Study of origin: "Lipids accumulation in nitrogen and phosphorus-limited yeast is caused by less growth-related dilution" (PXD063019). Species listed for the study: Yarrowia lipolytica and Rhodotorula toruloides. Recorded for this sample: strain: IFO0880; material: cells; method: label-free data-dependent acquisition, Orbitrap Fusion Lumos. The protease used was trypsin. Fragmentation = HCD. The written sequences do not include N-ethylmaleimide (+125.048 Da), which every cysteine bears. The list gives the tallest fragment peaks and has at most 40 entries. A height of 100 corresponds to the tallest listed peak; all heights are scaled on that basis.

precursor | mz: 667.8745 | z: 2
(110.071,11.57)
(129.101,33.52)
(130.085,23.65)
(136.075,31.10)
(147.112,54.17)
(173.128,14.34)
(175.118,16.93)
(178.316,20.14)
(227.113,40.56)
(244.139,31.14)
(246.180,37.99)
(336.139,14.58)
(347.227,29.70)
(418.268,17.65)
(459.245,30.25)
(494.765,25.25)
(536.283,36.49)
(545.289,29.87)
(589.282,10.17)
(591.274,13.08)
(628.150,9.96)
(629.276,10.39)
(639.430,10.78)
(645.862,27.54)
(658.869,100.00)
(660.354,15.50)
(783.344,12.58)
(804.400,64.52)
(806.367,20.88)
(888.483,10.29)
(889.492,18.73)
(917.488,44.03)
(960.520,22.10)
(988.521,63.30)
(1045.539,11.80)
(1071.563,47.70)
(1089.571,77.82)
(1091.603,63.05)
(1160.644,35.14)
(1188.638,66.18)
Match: SRPTFASGIATVK (near certain, 99%)
Mods: none; Molecular formula: C59H99N17O18; Precursor mass error: -0.7 ppm; Matched intensity: 80%; Bonds covered: 7 of 12
Assignments: 129.101 -> y1-H2O+ | 130.085 -> y1-NH3+ | 147.112 -> y1+ | 227.113 -> b2-NH3+ | 244.139 -> b2+ | 246.180 -> y2+ | 347.227 -> y3+ | 418.268 -> y4+ | 459.245 -> b9++ | 494.765 -> b10++ | 536.283 -> b11-H2O++ | 545.289 -> b11++ | 658.869 -> precursor-H2O++ | 660.354 -> b6+ | 804.400 -> b8+ | 889.492 -> a9+ | 917.488 -> b9+ | 960.520 -> a10+ | 988.521 -> b10+ | 1071.563 -> b11-H2O+ | 1089.571 -> b11+ | 1091.603 -> y11+ | 1160.644 -> a12+ | 1188.638 -> b12+